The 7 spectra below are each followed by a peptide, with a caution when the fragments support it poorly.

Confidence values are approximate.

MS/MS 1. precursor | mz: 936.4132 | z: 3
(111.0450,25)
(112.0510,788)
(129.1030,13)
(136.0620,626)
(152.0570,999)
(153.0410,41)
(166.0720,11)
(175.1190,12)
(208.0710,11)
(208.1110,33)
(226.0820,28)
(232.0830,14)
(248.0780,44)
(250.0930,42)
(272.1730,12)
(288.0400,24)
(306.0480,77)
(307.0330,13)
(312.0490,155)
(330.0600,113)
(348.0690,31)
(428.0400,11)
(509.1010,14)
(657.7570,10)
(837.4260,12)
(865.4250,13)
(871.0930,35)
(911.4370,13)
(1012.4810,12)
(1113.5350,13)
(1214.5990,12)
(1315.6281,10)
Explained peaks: y1 +R (175.1190); y9 (911.4370); y10 +T (1012.4810); y11 +T (1113.5350); y12 +T (1214.5990); y13 +T (1315.6281)
ID: RS[+79.9663]SQRS[+79.9663]ASGATTAATTTTTTSTATSSR (confidence 5%) / RSS[+79.9663]QRSAS[+79.9663]GATTAATTTTTTSTATSSR (confidence 5%) / RSS[+79.9663]QRS[+79.9663]ASGATTAATTTTTTSTATSSR (confidence 5%) / RS[+79.9663]S[+79.9663]QRSASGATTAATTTTTTSTATSSR (confidence 5%)
These differ only in where the modification sits.

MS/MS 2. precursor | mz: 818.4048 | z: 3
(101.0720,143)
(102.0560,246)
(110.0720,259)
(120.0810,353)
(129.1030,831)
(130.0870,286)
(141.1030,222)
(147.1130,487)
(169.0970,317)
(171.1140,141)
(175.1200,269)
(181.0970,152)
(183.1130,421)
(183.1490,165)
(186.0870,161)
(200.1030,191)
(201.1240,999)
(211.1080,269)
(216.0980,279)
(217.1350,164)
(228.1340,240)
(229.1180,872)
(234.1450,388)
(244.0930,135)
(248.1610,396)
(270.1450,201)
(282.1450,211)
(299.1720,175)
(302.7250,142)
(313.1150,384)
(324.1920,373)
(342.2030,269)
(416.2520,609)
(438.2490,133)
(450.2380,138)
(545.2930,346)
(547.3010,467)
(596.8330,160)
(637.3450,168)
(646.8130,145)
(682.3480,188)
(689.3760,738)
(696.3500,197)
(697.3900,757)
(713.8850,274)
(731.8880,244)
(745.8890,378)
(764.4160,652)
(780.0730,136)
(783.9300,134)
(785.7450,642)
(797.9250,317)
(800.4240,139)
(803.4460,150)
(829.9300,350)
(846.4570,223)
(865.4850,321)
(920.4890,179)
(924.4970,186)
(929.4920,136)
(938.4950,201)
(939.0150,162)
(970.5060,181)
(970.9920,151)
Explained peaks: y1 +K (147.1130); y2 +T (248.1610); y4 +PA (416.2520); y7 +PPS (697.3900); y9 +PA (865.4850); b3 +AGS (216.0980); y1-H2O (129.1030); y1-NH3 (130.0870); b13-H3PO4++ (646.8130); b14-H3PO4++ (696.3500); b15-H3PO4++ (745.8890); b17-H3PO4++ (829.9300); a2 (101.0720); precursor-H3PO4+++ (785.7450); internal PAT (270.1450); internal PPS (282.1450); internal PAPPS (450.2380); Imm-E (102.0560)
ID: AGSRERPS[+79.9663]PPAGM[+15.9949]VVPAPPSPATK (confidence 85%) / AGS[+79.9663]RERPSPPAGM[+15.9949]VVPAPPSPATK (confidence 5%)
These differ only in where the modification sits.
Modified residues: phosphorylation on S8 and oxidation on M13
Molecular formula: C102H170N31O35PS
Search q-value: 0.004
Source protein: Uncharacterized protein (NCU02972, Q1K949)
Residues: 99-122

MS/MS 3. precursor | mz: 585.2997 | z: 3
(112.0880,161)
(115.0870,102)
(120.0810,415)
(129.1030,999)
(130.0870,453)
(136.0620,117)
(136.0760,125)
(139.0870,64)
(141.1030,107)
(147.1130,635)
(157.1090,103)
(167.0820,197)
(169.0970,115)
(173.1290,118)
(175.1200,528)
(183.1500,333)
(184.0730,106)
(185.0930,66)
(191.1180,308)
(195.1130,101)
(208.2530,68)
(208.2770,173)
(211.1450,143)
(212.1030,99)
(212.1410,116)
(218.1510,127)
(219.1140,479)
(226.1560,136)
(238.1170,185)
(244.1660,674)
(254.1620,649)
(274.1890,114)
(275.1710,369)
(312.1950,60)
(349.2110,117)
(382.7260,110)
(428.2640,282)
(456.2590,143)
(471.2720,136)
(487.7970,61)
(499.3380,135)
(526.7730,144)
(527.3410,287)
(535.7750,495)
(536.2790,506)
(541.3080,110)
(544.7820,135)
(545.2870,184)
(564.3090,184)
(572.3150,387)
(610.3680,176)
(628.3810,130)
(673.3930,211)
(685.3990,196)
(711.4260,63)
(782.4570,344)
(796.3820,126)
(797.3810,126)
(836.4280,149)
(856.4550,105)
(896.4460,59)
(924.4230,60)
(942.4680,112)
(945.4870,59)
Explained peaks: y1 +K (147.1130); y3 +TT (349.2110); y6 +PNL (673.3930); b4 (428.2640); b6 +VT (628.3810); y1-H2O (129.1030); y1-NH3 (130.0870); y8-H3PO4 (856.4550); b2-NH3++ (120.0810); b6-H2O (610.3680); b7-H2O (711.4260); b8-H2O (782.4570); Imm-R-NH3 (112.0880)
ID: RVTAVTTANS[+79.9663]PNLTTK (confidence 65%) / RVTAVTT[+79.9663]ANSPNLTTK (confidence 25%)
These differ only in where the modification sits.
Source protein: CCZ1/INTU/HSP4 first Longin domain-containing protein (NCU04598, Q1K6C1)
Residues: 626-641

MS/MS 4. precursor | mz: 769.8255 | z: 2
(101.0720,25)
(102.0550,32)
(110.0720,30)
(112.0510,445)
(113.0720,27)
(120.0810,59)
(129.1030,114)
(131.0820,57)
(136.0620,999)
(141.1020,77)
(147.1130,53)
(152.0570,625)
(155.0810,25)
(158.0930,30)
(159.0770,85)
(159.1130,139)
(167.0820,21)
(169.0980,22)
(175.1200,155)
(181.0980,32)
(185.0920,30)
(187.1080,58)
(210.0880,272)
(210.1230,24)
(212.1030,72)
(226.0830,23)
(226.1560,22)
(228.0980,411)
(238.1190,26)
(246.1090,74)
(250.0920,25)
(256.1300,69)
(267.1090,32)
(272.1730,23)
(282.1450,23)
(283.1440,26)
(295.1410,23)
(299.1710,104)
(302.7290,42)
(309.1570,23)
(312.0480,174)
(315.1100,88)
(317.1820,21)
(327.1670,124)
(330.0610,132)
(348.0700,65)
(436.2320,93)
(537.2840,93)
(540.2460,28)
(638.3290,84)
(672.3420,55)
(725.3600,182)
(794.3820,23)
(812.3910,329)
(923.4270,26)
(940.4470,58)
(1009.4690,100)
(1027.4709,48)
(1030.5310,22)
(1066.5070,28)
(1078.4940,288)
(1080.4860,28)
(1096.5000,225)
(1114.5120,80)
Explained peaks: y1 +R (175.1200); y4 +GGF (436.2320); y5 +T (537.2840); y6 +T (638.3290); y7 +S (725.3600); y8 +S (812.3910); y9 +Q (940.4470); b2 +AS (159.0770); b3 +S (246.1090); y1-NH3 (158.0930); y8-H2O (794.3820); y9-NH3 (923.4270); y10-H2O (1009.4690); y11-H3PO4 (1096.5000); b3-H2O (228.0980); b4-H2O (327.1670); a2 (131.0820); Imm-Q (101.0720); Imm-F (120.0810)
ID: ASSVS[+79.9663]SQSSTTGGFR (confidence 75%) / ASSVSS[+79.9663]QSSTTGGFR (confidence 10%) / ASS[+79.9663]VSSQSSTTGGFR (confidence 10%)
These differ only in where the modification sits.
Source protein: Uncharacterized protein (NCU02080, Q7SEY4)
Residues: 67-81

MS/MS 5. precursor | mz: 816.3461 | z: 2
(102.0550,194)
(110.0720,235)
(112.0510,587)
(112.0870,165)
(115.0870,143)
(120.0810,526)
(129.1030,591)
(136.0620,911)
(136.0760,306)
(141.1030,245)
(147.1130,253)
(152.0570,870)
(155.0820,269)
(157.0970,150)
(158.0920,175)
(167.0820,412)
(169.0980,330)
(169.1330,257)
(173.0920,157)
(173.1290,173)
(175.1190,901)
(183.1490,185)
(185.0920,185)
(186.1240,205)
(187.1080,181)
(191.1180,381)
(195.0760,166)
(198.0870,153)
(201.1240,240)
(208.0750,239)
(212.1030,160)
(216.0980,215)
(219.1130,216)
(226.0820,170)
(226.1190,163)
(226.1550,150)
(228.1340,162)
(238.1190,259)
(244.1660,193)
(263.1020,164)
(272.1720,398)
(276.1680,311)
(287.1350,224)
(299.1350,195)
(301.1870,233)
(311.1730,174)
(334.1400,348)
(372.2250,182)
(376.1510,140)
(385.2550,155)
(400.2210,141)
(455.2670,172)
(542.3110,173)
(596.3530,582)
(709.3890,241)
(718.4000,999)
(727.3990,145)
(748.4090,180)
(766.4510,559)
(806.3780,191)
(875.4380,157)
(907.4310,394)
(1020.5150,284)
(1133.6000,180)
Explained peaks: y1 +R (175.1190); y3 +PL (385.2550); y5 +PN (596.3530); b2 +AF (219.1130); b3 +D (334.1400); y1-NH3 (158.0920); a2 (191.1180); Imm-R-NH3 (112.0870); Imm-F (120.0810)
ID: AFDVS[+79.9663]PAST[+79.9663]PNPLR (confidence 60%) / AFDVS[+79.9663]PAS[+79.9663]TPNPLR (confidence 30%)
These differ only in where the modification sits.
Source protein: Uncharacterized protein (NCU00279, Q7RZT5)
Residues: 406-419

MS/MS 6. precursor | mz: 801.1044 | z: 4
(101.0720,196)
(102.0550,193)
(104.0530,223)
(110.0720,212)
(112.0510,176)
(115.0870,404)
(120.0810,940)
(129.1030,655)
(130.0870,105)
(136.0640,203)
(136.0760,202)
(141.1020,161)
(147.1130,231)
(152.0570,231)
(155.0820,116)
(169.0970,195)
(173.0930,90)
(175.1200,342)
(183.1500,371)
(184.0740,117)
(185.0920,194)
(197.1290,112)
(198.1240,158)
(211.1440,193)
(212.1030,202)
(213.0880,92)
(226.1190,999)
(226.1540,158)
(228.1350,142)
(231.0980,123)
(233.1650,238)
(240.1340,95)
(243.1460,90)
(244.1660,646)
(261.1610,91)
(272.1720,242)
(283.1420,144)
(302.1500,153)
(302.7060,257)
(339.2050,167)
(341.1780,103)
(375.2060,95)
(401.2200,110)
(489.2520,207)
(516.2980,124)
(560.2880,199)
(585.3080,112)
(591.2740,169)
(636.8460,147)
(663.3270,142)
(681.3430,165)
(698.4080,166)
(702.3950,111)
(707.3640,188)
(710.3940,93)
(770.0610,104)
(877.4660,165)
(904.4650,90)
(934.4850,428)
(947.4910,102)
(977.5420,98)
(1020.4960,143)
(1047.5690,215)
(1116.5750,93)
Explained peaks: y1 +K (147.1130); y2 +P (244.1660); y3 +M (375.2060); y5 +GG (489.2520); y6 +A (560.2880); y7 +F (707.3640); y9 +GL (877.4660); y10 +G (934.4850); y11 +L (1047.5690); y13++ +PQ (636.8460); y1-H2O (129.1030); y1-NH3 (130.0870); y2-H2O (226.1540); internal LGG (228.1350); internal AAP (240.1340); internal PQL (339.2050); Imm-Q (101.0720); Imm-E (102.0550); Imm-M (104.0530); Imm-F (120.0810)
ID: S[+79.9663]DSDVADRNQGGSTGMEAAPQLGGLFAGGMPK (confidence 40%) / SDS[+79.9663]DVADRNQGGSTGMEAAPQLGGLFAGGMPK (confidence 40%) / SDSDVADRNQGGS[+79.9663]TGMEAAPQLGGLFAGGMPK (confidence 5%)
These differ only in where the modification sits.
Source protein: WH2 domain-containing protein (NCU03089, Q7SCZ7)
Residues: 106-137

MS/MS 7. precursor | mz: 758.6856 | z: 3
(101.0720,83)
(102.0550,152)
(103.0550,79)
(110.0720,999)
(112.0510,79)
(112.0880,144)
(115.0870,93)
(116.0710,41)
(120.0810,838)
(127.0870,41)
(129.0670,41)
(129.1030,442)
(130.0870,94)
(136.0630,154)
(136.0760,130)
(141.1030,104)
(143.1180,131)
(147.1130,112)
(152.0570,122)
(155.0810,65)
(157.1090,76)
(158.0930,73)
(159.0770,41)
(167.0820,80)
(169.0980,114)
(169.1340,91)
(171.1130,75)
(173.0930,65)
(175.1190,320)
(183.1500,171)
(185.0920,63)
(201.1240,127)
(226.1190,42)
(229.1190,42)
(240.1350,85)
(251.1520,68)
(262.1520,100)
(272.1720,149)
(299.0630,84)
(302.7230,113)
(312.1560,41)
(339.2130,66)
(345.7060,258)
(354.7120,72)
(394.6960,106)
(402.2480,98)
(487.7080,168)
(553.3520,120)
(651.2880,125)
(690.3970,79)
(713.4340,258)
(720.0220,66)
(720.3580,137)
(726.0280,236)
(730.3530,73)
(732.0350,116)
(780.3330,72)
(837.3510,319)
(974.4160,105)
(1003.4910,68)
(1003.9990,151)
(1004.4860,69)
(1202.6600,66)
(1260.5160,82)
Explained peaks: y1 +R (175.1190); y6 (651.2880); y7 +E (780.3330); y8 +G (837.3510); y9 +H (974.4160); y9++ (487.7080); y12 +NGD (1260.5160); b6++ (394.6960); y1-H2O (157.1090); y1-NH3 (158.0930); b2-NH3++ (127.0870); b3-H3PO4 (339.2130); b5-H3PO4 (553.3520); b6-H3PO4 (690.3970); b6-H3PO4++ (345.7060); b7-H3PO4++ (402.2480); b11-H3PO4 (1202.6600); precursor-H3PO4+++ (726.0280); Imm-E (102.0550); Imm-H (110.0720); Imm-R-NH3 (112.0880)
ID: RIS[+79.9663]TIHLLNGDHGESTAGC[+57.0215]R (confidence 75%) / RIST[+79.9663]IHLLNGDHGESTAGC[+57.0215]R (confidence 20%)
These differ only in where the modification sits.
Source protein: PHD finger and BAH domain-containing protein (NCU07412, Q7S1G1)
Residues: 1408-1427

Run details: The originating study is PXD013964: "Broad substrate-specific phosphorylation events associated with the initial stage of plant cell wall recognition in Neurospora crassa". Biological source: Neurospora crassa. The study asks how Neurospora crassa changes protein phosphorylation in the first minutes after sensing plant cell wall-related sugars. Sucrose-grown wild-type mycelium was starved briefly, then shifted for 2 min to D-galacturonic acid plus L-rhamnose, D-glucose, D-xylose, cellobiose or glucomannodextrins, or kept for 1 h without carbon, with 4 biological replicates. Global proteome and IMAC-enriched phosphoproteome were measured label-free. The peptides result from digestion with trypsin. Instrument used: Q Exactive.